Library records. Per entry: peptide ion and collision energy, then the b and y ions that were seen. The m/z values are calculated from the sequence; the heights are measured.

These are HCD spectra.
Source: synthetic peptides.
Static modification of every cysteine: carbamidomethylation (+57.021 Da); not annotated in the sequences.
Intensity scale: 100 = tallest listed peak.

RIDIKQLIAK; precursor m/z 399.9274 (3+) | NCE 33
147.113 25 y1
218.150 19 y2
270.192 3 b2
331.234 9 y3
350.739 5 y6^2+
377.732 9 b6^2+
385.219 100 b3
407.281 5 y7^2+
434.274 6 b7^2+
444.318 8 y4
498.303 16 b4
572.377 11 y5
626.398 15 b5
700.472 8 y6
754.457 3 b6
867.541 1 b7

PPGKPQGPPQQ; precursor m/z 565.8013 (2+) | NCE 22
147.076 20 y1
195.113 3 b2
252.134 3 b3
372.188 11 y3
380.229 26 b4
428.737 6 b9^2+
468.749 7 y9^2+
469.241 22 y4
492.767 95 b10^2+
517.275 100 y10^2+
526.262 22 y5
605.341 18 b6
662.362 16 b7
751.373 32 y7
759.415 12 b8
936.490 9 y9
984.526 33 b10
1033.542 21 y10

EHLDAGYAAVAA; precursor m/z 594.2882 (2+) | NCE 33
161.092 47 y2
260.160 4 y3
267.109 8 b2
331.198 1 y4
380.193 9 b3
393.674 12 b7^2+
429.193 38 b8^2+
464.712 11 b9^2+
495.220 5 b4
566.257 9 b5
623.278 17 b6
786.342 39 b7
857.379 68 b8
928.416 100 b9
1027.484 10 b10

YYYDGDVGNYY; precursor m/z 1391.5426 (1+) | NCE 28
327.134 73 b2
345.145 24 y2
459.187 7 y3
490.197 21 b3
516.209 12 y4
605.224 32 b4
615.277 20 y5
662.246 16 b5
777.273 100 b6
787.326 8 y7
876.341 49 b7
902.353 10 y8
933.362 30 b8
1047.405 63 b9
1065.416 20 y9
1210.469 59 b10

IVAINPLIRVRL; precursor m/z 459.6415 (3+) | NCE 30
132.102 4 y1
213.160 8 b2
284.197 2 b3
433.800 3 y7^2+
490.822 7 y8^2+
543.373 1 y4
547.364 11 y9^2+
582.882 100 y10^2+
632.417 29 y11^2+

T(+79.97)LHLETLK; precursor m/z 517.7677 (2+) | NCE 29
147.113 83 y1
260.197 15 y2
361.245 13 y3
370.719 100 y6^2+
427.261 30 y7^2+
490.287 19 y4
603.371 81 y5
740.430 51 y6
853.514 23 y7

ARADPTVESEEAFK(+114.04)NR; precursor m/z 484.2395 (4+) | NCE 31
175.119 10 y1
207.608 5 b4^2+
256.135 5 b5^2+
289.162 37 y2
306.659 14 b6^2+
339.688 14 y4^2+
375.206 6 y5^2+
414.210 100 b4
420.714 3 b8^2+
439.728 4 y6^2+
504.249 4 y7^2+
511.262 21 b5
531.300 64 y3
547.765 13 y8^2+
612.310 82 b6
661.820 5 y10^2+
678.368 69 y4
711.378 16 b7
749.405 61 y5
840.421 4 b8
878.448 37 y6
1007.490 10 y7
1094.522 17 y8
1223.565 3 y9